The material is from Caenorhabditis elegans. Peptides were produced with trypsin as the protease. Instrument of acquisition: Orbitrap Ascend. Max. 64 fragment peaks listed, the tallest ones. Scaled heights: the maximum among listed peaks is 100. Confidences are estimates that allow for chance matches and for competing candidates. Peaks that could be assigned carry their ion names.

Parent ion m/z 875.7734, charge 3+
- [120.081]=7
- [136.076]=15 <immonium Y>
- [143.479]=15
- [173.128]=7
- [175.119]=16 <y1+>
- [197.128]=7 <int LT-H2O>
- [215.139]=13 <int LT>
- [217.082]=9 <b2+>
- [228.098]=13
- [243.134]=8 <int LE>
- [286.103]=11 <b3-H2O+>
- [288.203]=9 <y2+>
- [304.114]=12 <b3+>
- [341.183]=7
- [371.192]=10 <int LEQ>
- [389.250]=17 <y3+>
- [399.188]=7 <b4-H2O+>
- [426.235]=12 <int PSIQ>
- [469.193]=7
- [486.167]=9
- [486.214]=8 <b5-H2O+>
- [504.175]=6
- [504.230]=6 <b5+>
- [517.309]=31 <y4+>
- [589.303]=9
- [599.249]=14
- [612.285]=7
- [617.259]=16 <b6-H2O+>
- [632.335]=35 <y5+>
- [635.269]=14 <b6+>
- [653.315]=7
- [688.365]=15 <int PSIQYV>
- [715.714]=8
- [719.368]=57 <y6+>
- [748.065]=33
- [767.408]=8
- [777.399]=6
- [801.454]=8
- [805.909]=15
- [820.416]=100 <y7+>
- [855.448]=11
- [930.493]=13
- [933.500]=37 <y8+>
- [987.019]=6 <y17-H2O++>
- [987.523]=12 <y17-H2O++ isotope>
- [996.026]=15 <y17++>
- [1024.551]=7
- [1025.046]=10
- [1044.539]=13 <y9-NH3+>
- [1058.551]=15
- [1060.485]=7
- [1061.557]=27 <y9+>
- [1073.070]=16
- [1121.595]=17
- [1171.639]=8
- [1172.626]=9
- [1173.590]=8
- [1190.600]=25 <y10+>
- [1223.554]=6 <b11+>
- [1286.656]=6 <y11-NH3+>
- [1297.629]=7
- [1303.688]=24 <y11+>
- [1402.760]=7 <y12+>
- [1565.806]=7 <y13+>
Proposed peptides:
#1 TDSLSMPSIQYVLEQLTSN(deam)QTLR	95%
Modified residues: deamidation on N19; Formula: C112H185N29O41S; Theoretical neutral mass: 2624.3003 Da; Error: -0.8 ppm; Explained intensity: 66%; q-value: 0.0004; Protein's organism: Caenorhabditis elegans; Measured neutral mass: 2624.298 Da